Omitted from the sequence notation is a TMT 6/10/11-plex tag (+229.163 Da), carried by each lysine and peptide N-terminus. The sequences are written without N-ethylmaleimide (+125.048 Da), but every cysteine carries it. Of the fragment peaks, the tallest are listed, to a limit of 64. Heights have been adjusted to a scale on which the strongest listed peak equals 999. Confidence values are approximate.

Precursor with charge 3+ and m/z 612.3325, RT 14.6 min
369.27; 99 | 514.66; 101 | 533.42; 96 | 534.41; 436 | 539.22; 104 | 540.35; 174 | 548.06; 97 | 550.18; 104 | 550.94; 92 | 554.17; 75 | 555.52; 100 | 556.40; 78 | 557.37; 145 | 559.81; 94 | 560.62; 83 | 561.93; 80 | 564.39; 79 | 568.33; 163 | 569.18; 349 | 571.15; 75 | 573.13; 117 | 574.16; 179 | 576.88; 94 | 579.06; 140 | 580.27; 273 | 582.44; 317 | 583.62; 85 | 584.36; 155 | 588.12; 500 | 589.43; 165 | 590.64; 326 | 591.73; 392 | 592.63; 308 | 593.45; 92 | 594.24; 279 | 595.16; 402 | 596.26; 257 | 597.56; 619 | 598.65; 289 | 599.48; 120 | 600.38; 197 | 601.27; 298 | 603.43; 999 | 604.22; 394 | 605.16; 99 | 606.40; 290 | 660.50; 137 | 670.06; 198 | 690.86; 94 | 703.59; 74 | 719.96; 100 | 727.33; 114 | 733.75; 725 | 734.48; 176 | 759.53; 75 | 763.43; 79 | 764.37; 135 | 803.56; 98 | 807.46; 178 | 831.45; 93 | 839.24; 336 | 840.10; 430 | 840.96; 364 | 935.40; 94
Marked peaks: 369.27 -> y3 | 660.50 -> y5 | 807.46 -> y6 | 935.40 -> y7 | 588.12 -> b8^2 | 670.06 -> b9^2 | 733.75 -> b10^2
Sequence: STRPTQQFYQPPR
ID confidence: 99%
Precursor error: +3.7 ppm | Share of listed intensity explained: 14% | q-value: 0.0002

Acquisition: The sample material stems from Mus musculus. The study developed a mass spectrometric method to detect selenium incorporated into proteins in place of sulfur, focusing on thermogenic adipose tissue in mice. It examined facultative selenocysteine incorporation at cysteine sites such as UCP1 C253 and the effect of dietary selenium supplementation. The protease used was trypsin. The spectra come from LTQ Orbitrap Velos, and fragmentation was by CID. MS2 resolution: low (0.5 m/z tolerance).